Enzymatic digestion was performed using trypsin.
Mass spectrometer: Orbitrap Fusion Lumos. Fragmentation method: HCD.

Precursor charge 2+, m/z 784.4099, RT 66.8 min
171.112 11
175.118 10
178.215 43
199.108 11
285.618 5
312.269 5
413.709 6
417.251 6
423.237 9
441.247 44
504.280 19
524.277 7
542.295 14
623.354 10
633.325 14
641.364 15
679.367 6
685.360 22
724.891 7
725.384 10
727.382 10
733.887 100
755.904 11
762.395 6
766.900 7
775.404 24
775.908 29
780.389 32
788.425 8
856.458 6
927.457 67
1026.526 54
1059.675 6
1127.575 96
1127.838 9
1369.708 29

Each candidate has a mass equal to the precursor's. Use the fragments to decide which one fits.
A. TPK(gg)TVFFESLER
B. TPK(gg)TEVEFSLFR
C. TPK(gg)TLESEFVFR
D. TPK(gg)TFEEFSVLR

Final answer: A, TPK(gg)TVFFESLER. b and y ion matches: 16 for A, 9 for B, 9 for C and 9 for D.

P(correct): 99%
Peak labels: 733.887 (y11++); 1127.575 (y9+); 927.457 (y7+); 1026.526 (y8+); 441.247 (b3+); 780.389 (y6+); 1369.708 (y10+); 775.908 (precursor-H2O++ isotope); 775.404 (precursor-H2O++); 685.360 (y10++); 504.280 (y4+); 641.364 (b5+); 542.295 (b4+); 633.325 (y5+); 199.108 (b2+); 171.112 (a2+); 175.118 (y1+); 623.354 (b5-H2O+); 423.237 (b3-H2O+); 788.425 (b6+); 417.251 (y3+)